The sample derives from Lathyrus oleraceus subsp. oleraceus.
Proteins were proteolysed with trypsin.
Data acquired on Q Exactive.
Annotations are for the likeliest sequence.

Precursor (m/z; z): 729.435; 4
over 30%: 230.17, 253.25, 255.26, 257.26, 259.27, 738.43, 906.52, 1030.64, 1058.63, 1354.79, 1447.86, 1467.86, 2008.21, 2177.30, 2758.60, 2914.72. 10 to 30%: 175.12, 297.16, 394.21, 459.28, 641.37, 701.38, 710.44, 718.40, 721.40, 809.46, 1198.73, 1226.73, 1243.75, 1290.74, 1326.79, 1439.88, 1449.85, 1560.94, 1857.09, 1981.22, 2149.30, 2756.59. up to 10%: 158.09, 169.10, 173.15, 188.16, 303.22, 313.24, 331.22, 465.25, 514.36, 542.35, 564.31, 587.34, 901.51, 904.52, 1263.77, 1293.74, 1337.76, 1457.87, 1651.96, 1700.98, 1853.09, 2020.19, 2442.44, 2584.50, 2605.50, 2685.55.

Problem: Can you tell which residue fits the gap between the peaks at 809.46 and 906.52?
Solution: The gap is 97.06, which matches proline (P), residue mass 97.05.

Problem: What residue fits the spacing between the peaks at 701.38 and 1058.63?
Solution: It works out to 357.25, which fits lysine (K) with a TMT 6/10/11-plex tag (residue mass 357.26).

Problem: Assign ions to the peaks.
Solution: 175.12 -> y_1 | 641.37 -> y_6 | 738.43 -> y_7 | 809.46 -> y_8 | 906.52 -> y_9 | 1263.77 -> y_10 | 1447.86 -> y_12 | 1560.94 -> y_13 | 1857.09 -> y_16 | 2584.50 -> y_20 | 331.22 -> b_1 | 459.28 -> b_2 | 587.34 -> b_3 | 701.38 -> b_4 | 1058.63 -> b_5 | 1226.73 -> b_7 | 1354.79 -> b_8 | 1467.86 -> b_9 | 1651.96 -> b_11 | 2177.30 -> b_14 | 2442.44 -> b_17 | 158.09 -> y_1-NH3 | 721.40 -> y_7-NH3 | 1337.76 -> b_8-NH3 | 1449.85 -> b_9-H2O | 303.22 -> a_1 | 1030.64 -> a_5 | 1198.73 -> a_7 | 1326.79 -> a_8 | 1439.88 -> a_9 | 2149.30 -> a_14 | 1457.87 -> prec++ | 2914.72 -> prec | 297.16 -> internal PAQ | 394.21 -> internal PPAQ | 465.25 -> internal PPAQA | 542.35 -> internal PSK[TMT6plex] | 564.31 -> internal PPAQAV | 710.44 -> internal PSK[TMT6plex]PA | 230.17 -> tag ion

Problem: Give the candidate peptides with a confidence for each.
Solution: [TMT6plex]-TQQNK[TMT6plex]PAQLPSK[TMT6plex]PAPPAQAVR
Probability correct: 0.99

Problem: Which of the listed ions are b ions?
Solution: b1, b2, b3, b4, b5, b7, b8, b9, b11, b14 and b17.